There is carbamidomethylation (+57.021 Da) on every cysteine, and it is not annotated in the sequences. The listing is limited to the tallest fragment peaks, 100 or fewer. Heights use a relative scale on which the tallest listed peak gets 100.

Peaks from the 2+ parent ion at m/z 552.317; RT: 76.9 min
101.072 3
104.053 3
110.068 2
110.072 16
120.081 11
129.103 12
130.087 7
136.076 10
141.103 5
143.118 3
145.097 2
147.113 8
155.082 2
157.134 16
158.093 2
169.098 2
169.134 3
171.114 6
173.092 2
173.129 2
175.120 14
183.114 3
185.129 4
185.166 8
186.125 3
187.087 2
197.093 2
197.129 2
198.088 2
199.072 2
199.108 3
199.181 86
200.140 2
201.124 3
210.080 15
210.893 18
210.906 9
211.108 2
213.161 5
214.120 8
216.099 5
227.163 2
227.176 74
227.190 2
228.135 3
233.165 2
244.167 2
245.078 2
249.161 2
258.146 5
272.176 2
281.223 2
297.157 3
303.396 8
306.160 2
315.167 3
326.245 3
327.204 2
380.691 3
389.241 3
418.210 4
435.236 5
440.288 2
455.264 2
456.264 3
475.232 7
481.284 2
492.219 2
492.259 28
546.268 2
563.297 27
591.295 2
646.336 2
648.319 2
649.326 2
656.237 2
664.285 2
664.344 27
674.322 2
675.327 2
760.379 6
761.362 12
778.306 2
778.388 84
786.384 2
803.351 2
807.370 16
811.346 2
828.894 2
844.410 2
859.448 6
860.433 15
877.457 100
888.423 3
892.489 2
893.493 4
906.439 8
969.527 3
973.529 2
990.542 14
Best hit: ILVNTAGPYR 99%
Calculated monoisotopic mass: 1102.6135 Da; Explained intensity: 68%; Bond coverage: 8 of 9; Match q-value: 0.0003; Organism: Drosophila melanogaster
Fragment annotation: {"175.120": "y1 +R", "435.236": "y3 +PY", "492.259": "y4 +G", "563.297": "y5 +A", "664.344": "y6 +T", "778.388": "y7 +N", "877.457": "y8 +V", "990.542": "y9 +L", "227.176": "b2 +IL", "326.245": "b3 +V", "440.288": "b4 +N", "158.093": "y1-NH3", "418.210": "y3-NH3", "475.232": "y4-NH3", "546.268": "y5-NH3", "646.336": "y6-H2O", "760.379": "y7-H2O", "761.362": "y7-NH3", "380.691": "y7-H2O++", "859.448": "y8-H2O", "860.433": "y8-NH3", "199.181": "a2", "145.097": "TA-CO internal", "155.082": "GP internal", "173.092": "TA internal", "185.166": "LV-CO internal", "186.125": "VN-CO internal", "198.088": "NT-H2O internal", "213.161": "LV internal", "214.120": "VN internal", "216.099": "NT internal", "297.157": "VNT-H2O internal", "315.167": "VNT internal", "327.204": "LVN internal", "136.076": "Imm-Y"}

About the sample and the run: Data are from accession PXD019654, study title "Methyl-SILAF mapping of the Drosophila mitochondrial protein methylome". The sample originates from Drosophila melanogaster. Digestion: trypsin. Fragmentation = HCD.